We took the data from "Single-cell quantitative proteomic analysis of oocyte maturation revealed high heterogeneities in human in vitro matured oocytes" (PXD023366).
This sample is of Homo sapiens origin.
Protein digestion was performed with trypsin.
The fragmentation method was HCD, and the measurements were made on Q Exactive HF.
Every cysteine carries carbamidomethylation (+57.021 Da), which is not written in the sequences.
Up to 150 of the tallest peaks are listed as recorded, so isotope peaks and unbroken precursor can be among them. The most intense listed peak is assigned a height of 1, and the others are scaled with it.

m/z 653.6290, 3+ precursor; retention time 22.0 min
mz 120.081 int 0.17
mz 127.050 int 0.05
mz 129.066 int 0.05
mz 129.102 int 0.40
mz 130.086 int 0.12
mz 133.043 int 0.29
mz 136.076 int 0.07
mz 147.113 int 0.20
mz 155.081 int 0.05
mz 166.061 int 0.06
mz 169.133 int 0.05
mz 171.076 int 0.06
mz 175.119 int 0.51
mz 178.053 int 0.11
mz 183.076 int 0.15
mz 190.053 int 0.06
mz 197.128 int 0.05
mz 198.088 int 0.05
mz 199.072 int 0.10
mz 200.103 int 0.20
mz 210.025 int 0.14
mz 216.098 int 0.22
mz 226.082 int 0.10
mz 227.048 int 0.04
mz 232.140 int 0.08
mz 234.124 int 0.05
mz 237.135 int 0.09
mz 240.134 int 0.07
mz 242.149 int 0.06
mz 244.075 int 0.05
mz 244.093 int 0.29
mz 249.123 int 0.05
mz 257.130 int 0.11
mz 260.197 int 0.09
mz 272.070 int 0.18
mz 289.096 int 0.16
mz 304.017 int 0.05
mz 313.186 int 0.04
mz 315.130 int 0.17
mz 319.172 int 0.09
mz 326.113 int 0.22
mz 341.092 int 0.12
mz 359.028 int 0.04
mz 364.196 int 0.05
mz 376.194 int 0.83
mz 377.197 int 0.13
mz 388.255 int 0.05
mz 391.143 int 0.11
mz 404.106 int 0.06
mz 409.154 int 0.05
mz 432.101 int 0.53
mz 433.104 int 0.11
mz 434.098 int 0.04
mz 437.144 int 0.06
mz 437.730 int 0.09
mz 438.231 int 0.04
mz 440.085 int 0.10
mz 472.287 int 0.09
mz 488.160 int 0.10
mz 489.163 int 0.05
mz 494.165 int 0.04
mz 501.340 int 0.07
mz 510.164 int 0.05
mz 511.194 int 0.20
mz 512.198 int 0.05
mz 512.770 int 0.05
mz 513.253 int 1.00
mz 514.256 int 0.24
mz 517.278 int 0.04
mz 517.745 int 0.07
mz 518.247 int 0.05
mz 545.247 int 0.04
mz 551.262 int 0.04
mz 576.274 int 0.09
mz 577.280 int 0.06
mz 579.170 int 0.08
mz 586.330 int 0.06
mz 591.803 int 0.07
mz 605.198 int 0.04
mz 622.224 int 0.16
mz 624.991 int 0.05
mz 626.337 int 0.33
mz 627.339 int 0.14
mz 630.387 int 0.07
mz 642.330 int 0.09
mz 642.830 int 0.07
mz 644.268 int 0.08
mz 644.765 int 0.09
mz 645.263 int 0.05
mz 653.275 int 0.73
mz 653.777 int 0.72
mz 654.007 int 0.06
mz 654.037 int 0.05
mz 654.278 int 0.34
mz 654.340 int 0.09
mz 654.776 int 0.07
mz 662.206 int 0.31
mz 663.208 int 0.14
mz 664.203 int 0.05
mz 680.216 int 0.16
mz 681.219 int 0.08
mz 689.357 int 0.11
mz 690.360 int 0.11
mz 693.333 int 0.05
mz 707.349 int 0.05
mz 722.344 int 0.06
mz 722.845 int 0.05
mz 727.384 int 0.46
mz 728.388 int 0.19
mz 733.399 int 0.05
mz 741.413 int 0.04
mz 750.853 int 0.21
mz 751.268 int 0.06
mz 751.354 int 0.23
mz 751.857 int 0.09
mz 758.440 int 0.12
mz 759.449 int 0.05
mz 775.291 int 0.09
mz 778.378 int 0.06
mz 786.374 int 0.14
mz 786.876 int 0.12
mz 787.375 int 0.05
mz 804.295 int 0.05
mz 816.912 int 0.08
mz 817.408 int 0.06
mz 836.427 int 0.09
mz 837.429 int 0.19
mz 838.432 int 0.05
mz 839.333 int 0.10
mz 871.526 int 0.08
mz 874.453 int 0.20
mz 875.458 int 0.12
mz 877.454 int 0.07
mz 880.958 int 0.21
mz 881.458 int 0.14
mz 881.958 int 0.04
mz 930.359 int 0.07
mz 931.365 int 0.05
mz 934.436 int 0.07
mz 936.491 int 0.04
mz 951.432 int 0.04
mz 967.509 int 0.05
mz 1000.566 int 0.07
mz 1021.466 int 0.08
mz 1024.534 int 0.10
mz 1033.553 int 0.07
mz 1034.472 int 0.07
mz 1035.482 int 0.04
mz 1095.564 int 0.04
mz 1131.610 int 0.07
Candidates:
#1 GDNTAGCTSAGPHFNPLSR (90%)
Molecular formula: C80H123N27O29S | Theoretical neutral mass: 1957.8701 Da | Matched intensity: 14% | Cleavages seen: 13 of 18 | Protein match: Superoxide dismutase [Cu-Zn] (SOD1, P00441) | Protein positions: 52-70 | Taxon: Homo sapiens | Order taken from the database: D2-T4, P12-H13, P16-S18
Ion assignments: 175.119 = y1; 133.043 = immonium C(cam); 751.354 = y14 2+ iso1; 750.853 = y14 2+; 120.081 = immonium F; 786.374 = y15 2+; 786.876 = y15 2+ iso1; 1024.534 = y9; 642.330 = y12 2+; 751.857 = y14 2+ iso2; 472.287 = y4; 642.830 = y12 2+ iso1; 591.803 = y11 2+; 586.330 = y5; 722.344 = y13 2+; 733.399 = y6; 967.509 = y8; 722.845 = y13 2+ iso1; 787.375 = y15 2+ iso2; 512.770 = y9 2+; 951.432 = y18 2+; 1095.564 = y10